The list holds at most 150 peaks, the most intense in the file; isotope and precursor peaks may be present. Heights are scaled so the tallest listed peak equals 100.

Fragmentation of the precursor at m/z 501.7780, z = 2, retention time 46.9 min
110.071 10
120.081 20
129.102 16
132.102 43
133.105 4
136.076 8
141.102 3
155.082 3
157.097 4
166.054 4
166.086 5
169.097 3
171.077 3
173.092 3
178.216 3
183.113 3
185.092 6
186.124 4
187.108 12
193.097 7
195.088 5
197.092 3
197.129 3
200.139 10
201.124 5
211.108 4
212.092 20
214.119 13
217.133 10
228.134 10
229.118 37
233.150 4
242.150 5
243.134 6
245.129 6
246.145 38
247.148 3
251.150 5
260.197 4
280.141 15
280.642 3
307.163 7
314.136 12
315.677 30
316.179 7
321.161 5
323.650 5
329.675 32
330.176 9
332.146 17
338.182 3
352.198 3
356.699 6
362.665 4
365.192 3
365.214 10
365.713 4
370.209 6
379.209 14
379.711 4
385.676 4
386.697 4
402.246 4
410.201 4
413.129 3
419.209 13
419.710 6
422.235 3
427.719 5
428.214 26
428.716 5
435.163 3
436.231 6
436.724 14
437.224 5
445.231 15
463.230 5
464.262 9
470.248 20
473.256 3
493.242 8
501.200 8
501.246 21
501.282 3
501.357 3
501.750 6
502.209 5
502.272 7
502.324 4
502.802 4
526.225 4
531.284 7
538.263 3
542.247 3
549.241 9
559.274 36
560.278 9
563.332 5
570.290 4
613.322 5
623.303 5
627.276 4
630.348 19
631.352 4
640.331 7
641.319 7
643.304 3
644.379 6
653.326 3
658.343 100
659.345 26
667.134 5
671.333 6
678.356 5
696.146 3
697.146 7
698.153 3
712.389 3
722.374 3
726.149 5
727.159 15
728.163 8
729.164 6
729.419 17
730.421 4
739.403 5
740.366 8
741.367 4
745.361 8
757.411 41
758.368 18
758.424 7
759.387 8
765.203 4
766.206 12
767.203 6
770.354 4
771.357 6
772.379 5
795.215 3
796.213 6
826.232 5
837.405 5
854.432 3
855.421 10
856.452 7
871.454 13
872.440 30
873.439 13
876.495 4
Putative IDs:
1. GHHLNVVNL (prob. 99%)
Mods: none; Theoretical neutral mass: 1001.5407 Da; Explained intensity: 45%; Cleavages seen: 7 of 8; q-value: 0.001; Precursor neutral mass: 1001.541 Da; Residues whose order the peaks leave open: G1-H2
Peak assignments: imm H = 110.071; y1 = 132.102; y1 13C = 133.105; internal NV-CO = 186.124; b2 = 195.088; internal NV = 214.119; y2-H2O = 228.134; y2-NH3 = 229.118; y2 = 246.145; y2 13C = 247.148; internal HL = 251.150; b5++ = 280.141; b5++ 13C = 280.642; b3-H2O = 314.136; b6-NH3++ = 321.161; b6++ = 329.675; b6++ 13C = 330.176; b3 = 332.146; internal HLN = 365.192; b7++ = 379.209; b7++ 13C = 379.711; b8-NH3++ = 427.719; b8++ = 436.231; b4 = 445.231; internal HLNV = 464.262; b5-NH3 = 542.247; b5 = 559.274; b5 13C = 560.278; a6 = 630.348; a6 13C = 631.352; b6-H2O = 640.331; b6-NH3 = 641.319; b6 = 658.343; b6 13C = 659.345; a7 = 729.419; a7 13C = 730.421; b7-H2O = 739.403; b7 = 757.411; b8-NH3 = 854.432; b8 = 871.454

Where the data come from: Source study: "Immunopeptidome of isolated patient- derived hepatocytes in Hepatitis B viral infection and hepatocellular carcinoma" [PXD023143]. Taxonomy: Homo sapiens. Conditions of this sample: extract: HLA-I bound peptides (immunoprecipitation). Digestion: none; peptides measured without protease treatment. Tandem mass spectra were obtained on Orbitrap Fusion Lumos by means of HCD fragmentation.